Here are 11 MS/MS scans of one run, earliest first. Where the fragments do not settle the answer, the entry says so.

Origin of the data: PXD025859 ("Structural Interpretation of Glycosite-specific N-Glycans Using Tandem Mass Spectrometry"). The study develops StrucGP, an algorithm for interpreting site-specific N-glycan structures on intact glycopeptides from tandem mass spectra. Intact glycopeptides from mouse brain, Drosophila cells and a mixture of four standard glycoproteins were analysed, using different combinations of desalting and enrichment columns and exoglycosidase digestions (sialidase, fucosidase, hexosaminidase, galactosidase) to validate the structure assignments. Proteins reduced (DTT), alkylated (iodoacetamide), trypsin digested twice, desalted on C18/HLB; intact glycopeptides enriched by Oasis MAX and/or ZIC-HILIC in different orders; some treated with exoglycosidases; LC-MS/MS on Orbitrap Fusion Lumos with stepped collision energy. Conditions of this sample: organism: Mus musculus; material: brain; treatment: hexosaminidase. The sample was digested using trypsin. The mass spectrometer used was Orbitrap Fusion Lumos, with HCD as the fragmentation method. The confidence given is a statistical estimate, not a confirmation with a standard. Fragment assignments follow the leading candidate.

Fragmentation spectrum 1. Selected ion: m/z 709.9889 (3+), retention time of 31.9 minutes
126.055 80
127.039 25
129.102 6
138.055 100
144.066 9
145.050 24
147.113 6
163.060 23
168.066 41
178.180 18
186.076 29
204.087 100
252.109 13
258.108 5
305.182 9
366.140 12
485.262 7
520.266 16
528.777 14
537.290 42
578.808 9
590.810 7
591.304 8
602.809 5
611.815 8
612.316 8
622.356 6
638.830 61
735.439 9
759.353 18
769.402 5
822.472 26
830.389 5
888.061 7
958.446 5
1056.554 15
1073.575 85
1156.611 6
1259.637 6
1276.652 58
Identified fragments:
ox HexNAc: 204.09
ox HexNAc fragment: 138.06
Y0: 1073.58
Y1++: 638.83
Y1: 1276.65
Y0++: 537.29
ox HexNAc-2H2O: 168.07
ox HexNAc-H2O: 186.08
y8: 822.47
b2: 252.11
ox HexHexNAc: 366.14
y3: 305.18
ox HexNAc fragment: 144.07
y7: 735.44
y1-H2O: 129.10
y6: 622.36
y1: 147.11
b7: 769.40
Peptide: N(+1054.37)HSLAFVGTK
Posterior probability: 90%
Elemental formula: C88H142N16O44; Calculated mass: 2126.9366 Da; Error: +3.9 ppm; Bonds covered: 5 of 9

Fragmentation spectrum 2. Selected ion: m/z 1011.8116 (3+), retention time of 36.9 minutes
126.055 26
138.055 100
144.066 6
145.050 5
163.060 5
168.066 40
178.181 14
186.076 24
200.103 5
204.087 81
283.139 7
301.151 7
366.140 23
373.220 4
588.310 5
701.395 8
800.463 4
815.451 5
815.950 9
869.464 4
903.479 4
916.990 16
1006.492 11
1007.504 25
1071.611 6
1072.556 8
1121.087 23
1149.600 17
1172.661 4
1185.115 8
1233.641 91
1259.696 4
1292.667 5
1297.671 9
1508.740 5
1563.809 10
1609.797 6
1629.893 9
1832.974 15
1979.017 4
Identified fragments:
ox HexNAc fragment: 138.06
ox HexNAc: 204.09
ox HexNAc-2H2O: 168.07
ox HexNAc-H2O: 186.08
ox HexHexNAc: 366.14
Y1++: 916.99
Y1: 1832.97
Y0: 1629.89
Y0++ M+1: 815.95
y6: 701.40
y10: 1071.61
ox HexNAc fragment: 144.07
Y0++: 815.45
y5: 588.31
Y1+Fuc: 1979.02
y7: 800.46
y3: 373.22
y12: 1259.70
y11: 1172.66
Peptide: GKAN(+1403.51)STGTLVITNPTR
Posterior probability: 90%
Elemental formula: C122H209N25O63; Calculated mass: 3032.3919 Da; Error: +6.9 ppm; Bonds covered: 7 of 15

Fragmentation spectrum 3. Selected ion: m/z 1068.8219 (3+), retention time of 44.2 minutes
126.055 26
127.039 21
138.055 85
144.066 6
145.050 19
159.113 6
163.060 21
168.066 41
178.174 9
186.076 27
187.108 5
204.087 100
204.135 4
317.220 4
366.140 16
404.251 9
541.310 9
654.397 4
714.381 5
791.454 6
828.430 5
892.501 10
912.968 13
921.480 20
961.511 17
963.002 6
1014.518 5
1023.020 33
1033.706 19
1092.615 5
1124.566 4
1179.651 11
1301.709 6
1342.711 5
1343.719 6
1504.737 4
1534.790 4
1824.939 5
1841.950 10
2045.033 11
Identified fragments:
ox HexNAc: 204.09
ox HexNAc fragment: 138.06
ox HexNAc-2H2O: 168.07
Y1++: 1023.02
ox HexNAc-H2O: 186.08
Y0++: 921.48
ox HexHexNAc: 366.14
Y1: 2045.03
y11: 1179.65
y8: 892.50
Y0: 1841.95
y4: 404.25
y5: 541.31
y3++: 159.11
ox HexNAc fragment: 144.07
y7: 791.45
y12 M+1: 1343.72
b2: 187.11
y10: 1092.62
y12: 1342.71
y15++: 828.43
y3: 317.22
y2: 204.14
Y2++: 1124.57
y6: 654.40
Peptide: SVAQNYSSITHLHSIGK with an N-glycan of about 1363 Da, composition not settled
Posterior probability: 90%

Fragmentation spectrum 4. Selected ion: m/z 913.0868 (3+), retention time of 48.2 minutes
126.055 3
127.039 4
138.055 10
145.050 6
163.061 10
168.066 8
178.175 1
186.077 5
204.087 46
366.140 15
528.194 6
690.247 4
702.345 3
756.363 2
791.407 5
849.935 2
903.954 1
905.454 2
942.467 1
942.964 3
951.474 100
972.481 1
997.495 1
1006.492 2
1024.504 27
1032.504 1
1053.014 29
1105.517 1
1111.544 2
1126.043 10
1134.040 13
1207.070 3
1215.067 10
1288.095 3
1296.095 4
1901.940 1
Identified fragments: none
Peptide: none found

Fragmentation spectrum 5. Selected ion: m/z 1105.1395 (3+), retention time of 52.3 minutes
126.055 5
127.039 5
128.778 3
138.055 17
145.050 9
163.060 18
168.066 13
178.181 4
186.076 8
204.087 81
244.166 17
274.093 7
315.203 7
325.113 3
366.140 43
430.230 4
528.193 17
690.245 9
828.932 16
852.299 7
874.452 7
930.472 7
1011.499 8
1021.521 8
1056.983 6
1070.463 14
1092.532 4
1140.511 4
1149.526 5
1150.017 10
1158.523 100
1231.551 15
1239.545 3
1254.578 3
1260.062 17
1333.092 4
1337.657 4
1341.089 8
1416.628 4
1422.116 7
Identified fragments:
Y1++: 1158.52
ox HexNAc: 204.09
ox HexHexNAc: 366.14
Y2++: 1260.06
ox HexNAc fragment: 138.06
y2: 244.17
ox Hex2HexNAc: 528.19
Y1+Fuc++: 1231.55
ox HexNAc-2H2O: 168.07
y9: 1021.52
ox HexNAc-H2O: 186.08
Y3++: 1341.09
y3: 315.20
y8: 874.45
Y4++: 1422.12
Y0++: 1056.98
y4: 430.23
Y2+Fuc++: 1333.09
y12: 1337.66
Peptide: GTNESEASSTQFTTEIDAPK, glycosylated (about 1200 Da of glycan, composition uncertain)
Posterior probability: 90%

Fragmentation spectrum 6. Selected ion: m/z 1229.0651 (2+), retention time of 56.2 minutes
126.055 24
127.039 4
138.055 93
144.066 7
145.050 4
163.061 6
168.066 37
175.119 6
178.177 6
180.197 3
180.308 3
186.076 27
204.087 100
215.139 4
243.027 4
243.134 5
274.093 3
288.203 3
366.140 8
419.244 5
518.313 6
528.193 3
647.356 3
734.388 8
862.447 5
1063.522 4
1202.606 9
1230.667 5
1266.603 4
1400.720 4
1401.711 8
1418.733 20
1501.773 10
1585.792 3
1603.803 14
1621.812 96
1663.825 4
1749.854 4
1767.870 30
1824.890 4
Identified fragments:
ox HexNAc: 204.09
Y1: 1621.81
ox HexNAc fragment: 138.06
ox HexNAc-2H2O: 168.07
Y1+Fuc: 1767.87
ox HexNAc-H2O: 186.08
Y0: 1418.73
ox HexHexNAc: 366.14
y6: 734.39
ox HexNAc fragment: 144.07
y1: 175.12
y4: 518.31
y3: 419.24
y7: 862.45
b2: 243.13
a2: 215.14
Y2: 1824.89
y9: 1063.52
ox Hex2HexNAc: 528.19
y5: 647.36
y2: 288.20
Peptide: ELLSN(+1038.38)QSEVMLR
Posterior probability: 90%
Elemental formula: C99H169N19O50S; Calculated mass: 2456.0986 Da; Error: +6.9 ppm; Bonds covered: 9 of 11

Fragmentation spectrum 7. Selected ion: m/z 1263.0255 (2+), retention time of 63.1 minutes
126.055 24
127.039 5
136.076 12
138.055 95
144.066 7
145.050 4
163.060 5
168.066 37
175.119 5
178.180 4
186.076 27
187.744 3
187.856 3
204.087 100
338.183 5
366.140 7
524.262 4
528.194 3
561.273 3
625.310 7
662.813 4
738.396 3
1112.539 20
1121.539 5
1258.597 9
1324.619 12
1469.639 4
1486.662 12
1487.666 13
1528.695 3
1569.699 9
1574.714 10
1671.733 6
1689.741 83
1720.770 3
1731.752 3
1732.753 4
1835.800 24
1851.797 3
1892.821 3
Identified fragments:
ox HexNAc: 204.09
ox HexNAc fragment: 138.06
Y1: 1689.74
ox HexNAc-2H2O: 168.07
ox HexNAc-H2O: 186.08
Y1+Fuc: 1835.80
Y0 M+1: 1487.67
imm(Y): 136.08
Y0: 1486.66
y4: 625.31
ox HexHexNAc: 366.14
ox HexNAc fragment: 144.07
y9: 1121.54
y1: 175.12
y2: 338.18
y3: 524.26
Y2: 1892.82
y5: 738.40
ox Hex2HexNAc: 528.19
y9++: 561.27
Peptide: DSYPDGN(+1038.38)ITWYR
Posterior probability: 90%
Elemental formula: C107H157N19O51; Calculated mass: 2524.0276 Da; Error: +3.5 ppm; Bonds covered: 6 of 11

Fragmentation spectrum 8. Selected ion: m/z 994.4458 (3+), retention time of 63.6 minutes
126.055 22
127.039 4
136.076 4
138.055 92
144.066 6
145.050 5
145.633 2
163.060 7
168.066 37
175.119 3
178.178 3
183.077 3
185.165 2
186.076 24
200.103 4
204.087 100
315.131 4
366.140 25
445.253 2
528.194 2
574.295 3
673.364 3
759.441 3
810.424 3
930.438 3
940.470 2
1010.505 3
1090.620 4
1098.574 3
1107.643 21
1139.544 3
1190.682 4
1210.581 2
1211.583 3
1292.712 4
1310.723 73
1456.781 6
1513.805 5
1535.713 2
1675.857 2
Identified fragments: none
Peptide: unknown

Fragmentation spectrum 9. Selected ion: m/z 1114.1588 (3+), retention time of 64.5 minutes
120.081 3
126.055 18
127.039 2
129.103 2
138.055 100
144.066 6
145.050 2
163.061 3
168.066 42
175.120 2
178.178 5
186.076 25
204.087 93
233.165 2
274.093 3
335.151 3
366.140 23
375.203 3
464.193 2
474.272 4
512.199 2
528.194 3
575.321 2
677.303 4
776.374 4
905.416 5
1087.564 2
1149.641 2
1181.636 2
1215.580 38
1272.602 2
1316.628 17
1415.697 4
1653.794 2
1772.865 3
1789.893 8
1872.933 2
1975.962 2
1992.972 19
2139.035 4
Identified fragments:
ox HexNAc fragment: 138.06
ox HexNAc: 204.09
ox HexNAc-2H2O: 168.07
y10: 1215.58
ox HexNAc-H2O: 186.08
ox HexHexNAc: 366.14
Y1: 1992.97
y11: 1316.63
Y0: 1789.89
ox HexNAc fragment: 144.07
y7: 905.42
y6: 776.37
y12: 1415.70
Y1+Fuc: 2139.04
y5: 677.30
b4: 474.27
y2: 335.15
b3: 375.20
ox Hex2HexNAc: 528.19
imm(F): 120.08
b5: 575.32
y3: 464.19
y1: 175.12
ox HexHexNAcFuc: 512.20
a2: 233.17
Peptide: FLNVTPNVEVNVEC(+57.02)R, glycosylated (about 1550 Da of glycan, composition uncertain), taking the precursor as the M+1 isotope peak
Posterior probability: 90%

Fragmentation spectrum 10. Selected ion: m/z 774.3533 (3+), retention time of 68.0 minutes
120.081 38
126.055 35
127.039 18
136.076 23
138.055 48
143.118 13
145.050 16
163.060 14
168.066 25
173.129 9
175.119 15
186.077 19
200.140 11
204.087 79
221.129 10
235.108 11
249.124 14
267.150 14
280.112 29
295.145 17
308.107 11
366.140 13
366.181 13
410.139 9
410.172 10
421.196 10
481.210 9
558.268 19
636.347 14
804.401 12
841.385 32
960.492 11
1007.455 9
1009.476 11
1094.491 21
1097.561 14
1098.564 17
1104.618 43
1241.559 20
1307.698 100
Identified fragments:
Y1: 1307.70
ox HexNAc: 204.09
ox HexNAc fragment: 138.06
Y0: 1104.62
imm(F): 120.08
ox HexNAc-2H2O: 168.07
ox HexNAc-H2O: 186.08
y1: 175.12
y5: 636.35
ox HexHexNAc: 366.14
a2: 143.12
Peptide: GIAN(+1216.42)LSNFIR
Posterior probability: 90%
Elemental formula: C95H157N17O49; Calculated mass: 2320.0316 Da; Error: +2.8 ppm; Bonds covered: 2 of 9

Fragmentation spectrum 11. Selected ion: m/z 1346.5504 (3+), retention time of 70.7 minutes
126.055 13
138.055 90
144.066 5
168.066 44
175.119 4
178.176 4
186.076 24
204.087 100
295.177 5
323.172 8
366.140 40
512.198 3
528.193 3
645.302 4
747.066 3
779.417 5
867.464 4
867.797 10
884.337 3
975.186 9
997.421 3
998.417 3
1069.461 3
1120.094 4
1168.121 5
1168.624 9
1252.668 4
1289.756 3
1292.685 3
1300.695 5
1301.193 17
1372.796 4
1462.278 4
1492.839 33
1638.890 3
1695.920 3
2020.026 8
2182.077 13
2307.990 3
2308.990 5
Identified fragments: none
Peptide: none found